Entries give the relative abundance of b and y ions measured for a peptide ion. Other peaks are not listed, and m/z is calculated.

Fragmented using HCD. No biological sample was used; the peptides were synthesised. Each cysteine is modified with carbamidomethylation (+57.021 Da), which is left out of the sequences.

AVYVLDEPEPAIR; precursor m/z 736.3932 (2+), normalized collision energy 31
171.113 | 42 (b2) / 175.119 | 88 (y1) / 288.203 | 28 (y2) / 334.176 | 94 (b3) / 341.698 | 7 (y6++) / 433.245 | 40 (b4) /
456.293 | 31 (y4) / 546.329 | 1 (b5) / 682.388 | 100 (y6) / 811.431 | 55 (y7) / 926.458 | 68 (y8) / 1016.494 | 1 (b9) /
1039.542 | 71 (y9) / 1138.610 | 24 (y10) / 1184.583 | 2 (b11) / 1301.674 | 9 (y11)

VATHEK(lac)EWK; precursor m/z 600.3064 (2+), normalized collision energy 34
147.113 | 100 (y1) / 171.113 | 32 (b2) / 272.160 | 6 (b3) / 333.192 | 44 (y2) / 409.219 | 5 (b4) / 464.730 | 48 (y6++) /
515.254 | 42 (y7++) / 538.262 | 10 (b5) / 550.772 | 22 (y8++) / 662.351 | 26 (y4) / 738.378 | 33 (b6) / 791.393 | 43 (y5) /
867.421 | 31 (b7) / 928.452 | 29 (y6) / 1029.500 | 19 (y7) / 1100.537 | 8 (y8)

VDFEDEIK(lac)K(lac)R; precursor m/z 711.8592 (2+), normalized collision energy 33
175.119 | 100 (y1) / 215.103 | 19 (b2) / 575.351 | 26 (y3) / 817.478 | 15 (y5) / 932.505 | 35 (y6) / 1061.547 | 16 (y7) /
1208.616 | 19 (y8) / 1323.643 | 21 (y9)

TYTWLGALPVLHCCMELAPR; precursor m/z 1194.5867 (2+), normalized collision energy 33
175.119 | 10 (y1) / 265.118 | 15 (b2) / 272.172 | 11 (y2) / 343.209 | 6 (y3) / 366.166 | 14 (b3) / 456.293 | 11 (y4) /
741.854 | 9 (y12++) / 1036.437 | 13 (y8) / 1173.496 | 33 (y9) / 1286.580 | 17 (y10) / 1482.701 | 100 (y12) / 1595.786 | 14 (y13) /
1723.844 | 33 (y15) / 1836.928 | 11 (y16)

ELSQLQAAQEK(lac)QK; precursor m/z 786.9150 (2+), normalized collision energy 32
147.113 | 80 (y1) / 243.134 | 40 (b2) / 275.171 | 21 (y2) / 330.166 | 11 (b3) / 458.225 | 49 (b4) / 475.287 | 20 (y3) /
501.764 | 4 (y8++) / 558.306 | 5 (y9++) / 571.309 | 17 (b5) / 604.330 | 18 (y4) / 622.336 | 2 (y10++) / 722.394 | 2 (y12++) /
770.404 | 100 (b7) / 803.426 | 20 (y6) / 874.463 | 38 (y7) / 1002.521 | 18 (y8) / 1098.543 | 7 (b10) / 1298.659 | 5 (b11) /
1330.696 | 12 (y11)

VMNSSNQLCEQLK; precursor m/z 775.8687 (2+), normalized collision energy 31
147.113 | 67 (y1) / 231.116 | 77 (b2) / 260.197 | 35 (y2) / 345.159 | 37 (b3) / 388.255 | 22 (y3) / 432.191 | 8 (b4) /
516.761 | 4 (y8++) / 517.298 | 41 (y4) / 560.277 | 4 (y9++) / 660.814 | 3 (y11++) / 677.329 | 100 (y5) / 726.334 | 1 (y12++) /
761.325 | 11 (b7) / 790.413 | 71 (y6) / 874.409 | 4 (b8) / 918.471 | 29 (y7) / 1032.514 | 56 (y8) / 1119.546 | 53 (y9) /
1206.578 | 50 (y10) / 1291.541 | 2 (b11) / 1320.621 | 73 (y11) / 1451.662 | 2 (y12)

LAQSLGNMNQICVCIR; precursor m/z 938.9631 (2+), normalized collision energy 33
175.119 | 46 (y1) / 185.128 | 14 (b2) / 313.187 | 14 (b3) / 400.219 | 13 (b4) / 448.234 | 44 (y3) / 547.302 | 13 (y4) /
707.333 | 80 (y5) / 820.417 | 39 (y6) / 948.475 | 26 (y7) / 1062.518 | 70 (y8) / 1193.559 | 41 (y9) / 1307.602 | 17 (y10) /
1364.623 | 100 (y11) / 1564.739 | 28 (y13)

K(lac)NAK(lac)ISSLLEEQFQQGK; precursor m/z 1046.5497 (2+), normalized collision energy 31
147.113 | 59 (y1) / 204.134 | 28 (y2) / 315.166 | 91 (b2) / 386.203 | 100 (b3) / 460.251 | 24 (y4) / 586.320 | 74 (b4) /
607.320 | 34 (y5) / 699.404 | 25 (b5) / 735.378 | 12 (y6) / 786.436 | 18 (b6) / 864.421 | 20 (y7) / 873.468 | 20 (b7) /
889.470 | 13 (y15++) / 946.492 | 8 (y16++) / 973.497 | 27 (b16++) / 993.464 | 44 (y8) / 1099.636 | 7 (b9) / 1106.548 | 42 (y9) /
1219.632 | 24 (y10) / 1306.664 | 24 (y11) / 1357.721 | 4 (b11) / 1393.696 | 84 (y12) / 1485.780 | 5 (b12) / 1506.780 | 41 (y13) /
1706.896 | 2 (y14)

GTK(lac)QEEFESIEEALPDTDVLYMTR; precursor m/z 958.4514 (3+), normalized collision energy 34
175.119 | 9 (y1) / 276.167 | 3 (y2) / 342.181 | 2 (y5++) / 359.193 | 2 (b3) / 407.207 | 5 (y3) / 487.251 | 2 (b4) /
554.743 | 1 (b9++) / 570.270 | 8 (y4) / 605.792 | 5 (y10++) / 616.294 | 4 (b5) / 662.334 | 2 (y11++) / 683.354 | 10 (y5) /
745.336 | 5 (b6) / 782.423 | 15 (y6) / 892.405 | 6 (b7) / 897.450 | 4 (y7) / 998.498 | 21 (y8) / 1021.447 | 5 (b8) /
1108.479 | 5 (b9) / 1113.525 | 10 (y9) / 1210.577 | 100 (y10) / 1221.563 | 3 (b10) / 1323.661 | 9 (y11) / 1350.606 | 2 (b11) /
1394.698 | 4 (y12) / 1408.663 | 10 (y23++) / 1523.741 | 2 (y13)

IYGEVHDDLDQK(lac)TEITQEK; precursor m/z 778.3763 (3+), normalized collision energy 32
147.113 | 63 (y1) / 276.155 | 49 (y2) / 277.155 | 27 (b2) / 334.176 | 9 (b3) / 404.214 | 36 (y3) / 463.219 | 5 (b4) /
505.262 | 100 (y4) / 579.259 | 5 (b10++) / 747.388 | 58 (y6) / 848.436 | 98 (y7) / 858.392 | 25 (b14++) / 929.400 | 5 (b8) /
1028.987 | 49 (y17++) / 1029.487 | 74 (b17++) / 1042.484 | 46 (b9) / 1048.552 | 12 (y8) / 1110.519 | 28 (y18++) / 1157.511 | 7 (b10) /
1285.570 | 29 (b11) / 1586.733 | 9 (b13) / 1634.776 | 9 (y13)

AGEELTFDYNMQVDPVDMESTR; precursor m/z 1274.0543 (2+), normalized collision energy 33
129.066 | 3 (b2) / 175.119 | 9 (y1) / 258.108 | 8 (b3) / 276.167 | 3 (y2) / 363.199 | 14 (y3) / 387.151 | 18 (b4) /
492.241 | 8 (y4) / 500.235 | 7 (b5) / 623.282 | 25 (y5) / 738.309 | 11 (y6) / 934.430 | 100 (y8) / 1049.457 | 24 (y9) /
1148.525 | 16 (y10) / 1276.584 | 6 (y11) / 1407.624 | 11 (y12) / 1521.667 | 9 (y13) / 1684.731 | 7 (y14) / 1799.757 | 8 (y15)